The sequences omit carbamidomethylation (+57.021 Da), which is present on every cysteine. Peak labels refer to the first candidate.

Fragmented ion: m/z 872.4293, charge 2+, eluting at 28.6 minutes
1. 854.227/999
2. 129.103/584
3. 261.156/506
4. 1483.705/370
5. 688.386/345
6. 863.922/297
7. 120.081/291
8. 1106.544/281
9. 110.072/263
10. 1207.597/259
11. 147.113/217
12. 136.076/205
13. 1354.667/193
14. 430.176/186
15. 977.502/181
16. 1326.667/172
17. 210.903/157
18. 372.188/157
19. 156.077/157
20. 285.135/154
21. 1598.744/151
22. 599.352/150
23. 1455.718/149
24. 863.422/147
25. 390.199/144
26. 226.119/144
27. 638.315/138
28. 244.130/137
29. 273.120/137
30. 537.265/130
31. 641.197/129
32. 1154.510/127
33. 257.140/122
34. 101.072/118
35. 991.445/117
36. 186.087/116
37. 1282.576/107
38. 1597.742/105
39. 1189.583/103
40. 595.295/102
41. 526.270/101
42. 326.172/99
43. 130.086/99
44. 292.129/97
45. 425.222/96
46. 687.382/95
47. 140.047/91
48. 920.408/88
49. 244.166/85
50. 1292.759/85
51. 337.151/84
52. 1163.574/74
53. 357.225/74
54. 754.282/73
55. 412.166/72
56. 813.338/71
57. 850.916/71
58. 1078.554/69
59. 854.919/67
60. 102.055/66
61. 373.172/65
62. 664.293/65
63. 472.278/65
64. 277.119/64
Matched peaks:
147.113: y1 +K
261.156: y2 +N
390.199: y3 +E
537.265: y4 +F
638.315: y5 +T
357.225: b3 +VTR
599.352: b5 +LE
977.502: b8 +TYN
1106.544: b9 +E
1207.597: b10 +T
1354.667: b11 +F
1483.705: b12 +E
1597.742: b13 +N
129.103: y1-18
130.086: y1-17
244.130: y2-17
372.188: y3-18
373.172: y3-17
1189.583: b10-18
595.295: b10-18(2+)
1078.554: a9
1326.667: a11
1455.718: a12
863.422: p-18(2+)
863.922: p-17(2+)
277.119: int(FE)
102.055: imm(E)
120.081: imm(F)
136.076: imm(Y)
1598.744: b13 13C
What it could be:
* VTRLETYNETFENK (prob. 99%)
PTMs: none | Chemical formula: C76H118N20O27 | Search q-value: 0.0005 | Residues the ladder does not order: V1-R3, L4-E5, T6-N8

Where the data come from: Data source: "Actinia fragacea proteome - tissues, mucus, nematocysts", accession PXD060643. Source species: Actinia fragacea. Experimental condition: extract: SDT buffer protein extract, trypsin digest. Digestion: trypsin. The mass spectrometer used was Q Exactive HF, with HCD as the fragmentation method.